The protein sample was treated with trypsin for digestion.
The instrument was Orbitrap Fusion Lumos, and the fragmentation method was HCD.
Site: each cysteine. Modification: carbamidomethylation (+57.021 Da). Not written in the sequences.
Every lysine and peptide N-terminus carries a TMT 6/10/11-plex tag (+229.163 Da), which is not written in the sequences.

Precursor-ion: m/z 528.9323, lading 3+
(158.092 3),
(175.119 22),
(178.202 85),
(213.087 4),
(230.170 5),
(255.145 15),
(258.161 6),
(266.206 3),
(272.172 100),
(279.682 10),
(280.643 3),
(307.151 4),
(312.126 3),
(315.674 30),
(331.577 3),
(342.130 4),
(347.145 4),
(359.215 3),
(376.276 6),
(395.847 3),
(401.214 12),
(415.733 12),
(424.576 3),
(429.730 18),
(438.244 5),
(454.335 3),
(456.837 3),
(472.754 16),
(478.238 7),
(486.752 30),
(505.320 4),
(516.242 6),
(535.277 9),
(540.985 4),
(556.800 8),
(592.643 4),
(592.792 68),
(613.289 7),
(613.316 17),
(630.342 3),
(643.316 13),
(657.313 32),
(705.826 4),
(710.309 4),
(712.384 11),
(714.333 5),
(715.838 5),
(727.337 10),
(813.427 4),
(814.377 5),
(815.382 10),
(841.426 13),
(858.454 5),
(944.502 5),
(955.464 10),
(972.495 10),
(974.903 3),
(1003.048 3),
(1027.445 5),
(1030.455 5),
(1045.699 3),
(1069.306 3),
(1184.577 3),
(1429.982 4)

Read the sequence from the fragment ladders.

The 3+ precursor ion, m/z 528.9323, has neutral mass 1583.775 Da.

Beginning at water plus a proton (19.018), read the y ions from the C-terminus:
y1 175.119: +156.101 = R
y2 272.172: +97.053 = P
y3 401.214: +129.042 = E
y4 516.242: +115.028 = D
y5 613.289: +97.047 = P
y6 727.337: +114.048 = N
The whole peptide (MH+) lies 857.45 above the last y ion, matching a gap, left open

b ions in order from the N-terminus, measured from a proton (1.007):
b1 359.215: +358.208 = E with the terminal +229.16
b3 630.342: +271.127 = a gap, perhaps D + R
b5 858.454: +228.112 = a gap, perhaps D + L/I, or E + V, or M + P
b6 972.495: +114.041 = N
b8 1184.577: +212.082 = a gap, perhaps D + P
Last b -> MH+ - H2O (whole peptide): 382.19 = a gap, left open

The steps fix E{271.127}{228.112}NPDEPR, where a mass stands for residues that they leave open.

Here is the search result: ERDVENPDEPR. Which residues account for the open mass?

271.127 Da is RD, whose residues add up to 271.128.
228.112 Da is VE, whose residues add up to 228.111.
Total: 1583.774 Da calculated, 1583.775 Da from the precursor.

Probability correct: 0.99
Explained peaks: 158.092 is y1-NH3 | 175.119 is y1 | 213.087 is internal PD | 230.170 is whole tag | 255.145 is y2-NH3 | 258.161 is b2++ | 272.172 is y2 | 307.151 is y5++ | 315.674 is b3++ | 342.130 is internal PDE | 359.215 is b1 | 401.214 is y3 | 429.730 is b5++ | 478.238 is b6-NH3++ | 486.752 is b6++ | 516.242 is y4 | 535.277 is b7++ | 592.792 is b8++ | 613.289 is y5 | 613.316 is b3-NH3 | 630.342 is b3 | 657.313 is b9++ | 710.309 is y6-NH3 | 712.384 is b4-NH3 | 727.337 is y6 | 841.426 is b5-NH3 | 858.454 is b5 | 944.502 is a6 | 972.495 is b6 | 1184.577 is b8